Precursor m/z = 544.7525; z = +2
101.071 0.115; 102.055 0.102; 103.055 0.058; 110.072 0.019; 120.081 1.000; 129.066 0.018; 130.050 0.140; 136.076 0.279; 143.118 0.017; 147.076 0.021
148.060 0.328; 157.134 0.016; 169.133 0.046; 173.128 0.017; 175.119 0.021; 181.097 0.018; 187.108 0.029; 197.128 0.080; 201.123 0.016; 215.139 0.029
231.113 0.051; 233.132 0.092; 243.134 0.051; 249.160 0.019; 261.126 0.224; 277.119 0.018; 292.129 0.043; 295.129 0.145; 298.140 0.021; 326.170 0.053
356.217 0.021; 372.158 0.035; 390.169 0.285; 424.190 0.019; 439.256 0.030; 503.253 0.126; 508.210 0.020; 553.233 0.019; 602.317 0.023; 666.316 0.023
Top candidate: M[Oxidation]LELYQFE 99%
Modified residues: oxidation on M1 | Molecular formula: C50H73N9O16S | Error: +0.8 ppm | Intensity explained: 88% | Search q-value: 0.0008 | From protein: Glutathione S-transferase (Synpcc7942_0788, Q31Q49) | Observed mass: 1087.490 Da | Stretches of unproven order: M1-L2
Annotation:
101.071 0.115 [imm. Q]; 102.055 0.102 [imm. E]; 103.055 0.058 [?]; 110.072 0.019 [?]; 120.081 1.000 [imm. F]; 129.066 0.018 [?]; 130.050 0.140 [y1-H2O+]; 136.076 0.279 [imm. Y]; 143.118 0.017 [?]; 147.076 0.021 [?]
148.060 0.328 [y1+]; 157.134 0.016 [?]; 169.133 0.046 [?]; 173.128 0.017 [?]; 175.119 0.021 [?]; 181.097 0.018 [?]; 187.108 0.029 [?]; 197.128 0.080 [b2-CH4SO+]; 201.123 0.016 [?]; 215.139 0.029 [int(LE-CO)]
231.113 0.051 [?]; 233.132 0.092 [a2+]; 243.134 0.051 [int(LE)]; 249.160 0.019 [?]; 261.126 0.224 [b2+]; 277.119 0.018 [y2-H2O+]; 292.129 0.043 [int(YQ)]; 295.129 0.145 [y2+]; 298.140 0.021 [?]; 326.170 0.053 [b3-CH4SO+]
356.217 0.021 [int(LEL)]; 372.158 0.035 [b3-H2O+]; 390.169 0.285 [b3+]; 424.190 0.019 [?]; 439.256 0.030 [b4-CH4SO+]; 503.253 0.126 [b4+]; 508.210 0.020 [?]; 553.233 0.019 [?]; 602.317 0.023 [b5-CH4SO+]; 666.316 0.023 [b5+]

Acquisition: Sample origin: Synechococcus elongatus PCC 7942 = FACHB-805. Digestion was done with trypsin. Recorded on Q Exactive.